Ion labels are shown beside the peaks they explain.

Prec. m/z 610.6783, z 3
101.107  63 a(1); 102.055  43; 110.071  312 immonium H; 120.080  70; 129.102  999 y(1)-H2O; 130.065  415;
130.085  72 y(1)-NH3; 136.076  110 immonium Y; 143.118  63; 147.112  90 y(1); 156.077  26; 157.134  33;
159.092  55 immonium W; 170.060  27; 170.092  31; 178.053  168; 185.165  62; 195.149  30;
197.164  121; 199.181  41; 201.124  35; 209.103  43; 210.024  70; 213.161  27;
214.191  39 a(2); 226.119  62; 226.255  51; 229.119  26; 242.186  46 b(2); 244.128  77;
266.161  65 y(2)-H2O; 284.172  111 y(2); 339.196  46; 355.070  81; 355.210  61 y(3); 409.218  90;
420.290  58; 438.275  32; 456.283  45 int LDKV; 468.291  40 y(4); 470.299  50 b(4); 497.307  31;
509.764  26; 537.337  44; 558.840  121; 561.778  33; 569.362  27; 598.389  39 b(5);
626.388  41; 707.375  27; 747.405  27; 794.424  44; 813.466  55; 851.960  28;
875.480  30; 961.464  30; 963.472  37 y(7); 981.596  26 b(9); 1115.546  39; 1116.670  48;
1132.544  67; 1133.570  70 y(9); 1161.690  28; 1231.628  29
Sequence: KILDKVGINYW(diox)LAHK (high)
Modified residues: dioxidation on W11
Intensity explained: 47%
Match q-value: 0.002
Protein match: Alpha-lactalbumin (LALBA, P00711)
Position in protein: 113-127
Order not shown by the fragments: K1-I2, L3-D4, G7-I8, Y10-W11

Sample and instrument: The sample derives from Homo sapiens. Metaproteomes of ancient human teeth from historic sites were characterised by shotgun proteomics to identify human and microbial proteins and their origins. Several teeth were each analysed as multiple sub-samples, using an iterative database search strategy. Recorded for this sample: material: ancient tooth. enzyme=trypsin. Data acquired on Orbitrap Exploris 480.